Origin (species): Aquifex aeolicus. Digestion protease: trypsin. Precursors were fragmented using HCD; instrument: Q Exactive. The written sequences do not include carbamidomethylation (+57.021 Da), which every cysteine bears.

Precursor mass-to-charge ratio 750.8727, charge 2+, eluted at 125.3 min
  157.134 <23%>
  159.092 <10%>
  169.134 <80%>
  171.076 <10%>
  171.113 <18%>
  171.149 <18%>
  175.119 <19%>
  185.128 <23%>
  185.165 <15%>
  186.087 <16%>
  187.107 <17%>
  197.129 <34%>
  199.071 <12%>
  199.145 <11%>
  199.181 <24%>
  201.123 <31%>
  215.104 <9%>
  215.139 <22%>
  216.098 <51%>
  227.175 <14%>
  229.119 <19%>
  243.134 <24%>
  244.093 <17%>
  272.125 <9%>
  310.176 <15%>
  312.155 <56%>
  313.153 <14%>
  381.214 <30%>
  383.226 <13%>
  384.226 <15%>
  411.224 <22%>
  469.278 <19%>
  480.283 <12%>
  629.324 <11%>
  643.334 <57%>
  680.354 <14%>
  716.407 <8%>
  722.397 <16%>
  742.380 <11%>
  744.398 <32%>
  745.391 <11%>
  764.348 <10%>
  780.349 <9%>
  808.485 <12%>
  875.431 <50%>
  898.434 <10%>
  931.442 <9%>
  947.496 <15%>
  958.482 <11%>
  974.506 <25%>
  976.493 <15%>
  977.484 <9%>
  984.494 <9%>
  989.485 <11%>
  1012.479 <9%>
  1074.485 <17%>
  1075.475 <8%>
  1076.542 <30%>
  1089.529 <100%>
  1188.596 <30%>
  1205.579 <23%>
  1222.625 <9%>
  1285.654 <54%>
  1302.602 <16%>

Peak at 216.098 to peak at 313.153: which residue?
The interval measures 97.055 and matches proline (P), residue mass 97.053.

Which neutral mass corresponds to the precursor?
The value is 1499.731 Da, the product of (m/z − 1.00728) and 2.

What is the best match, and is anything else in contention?
TNPVDVMTYVAYK
Reliability: 99%

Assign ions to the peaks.
199.071,b2-NH3
216.098,b2
310.176,y2
312.155,int PVD
313.153,b3
381.214,y3
411.224,int PVDV
480.283,y4
744.398,y6
875.431,y7
974.506,y8
1089.529,y9
1188.596,y10
1285.654,y11

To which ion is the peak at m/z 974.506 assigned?
The signal at m/z 974.506 is annotated y8: the last 8 residues (VMTYVAYK), charge 1+.

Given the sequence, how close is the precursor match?
Calculation gives m/z 750.8738, hence an error of -1.4 ppm.

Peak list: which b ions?
b2 and b3.

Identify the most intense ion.
The identity of the m/z 1089.529 peak is y9: the last 9 residues (DVMTYVAYK), charge 1+.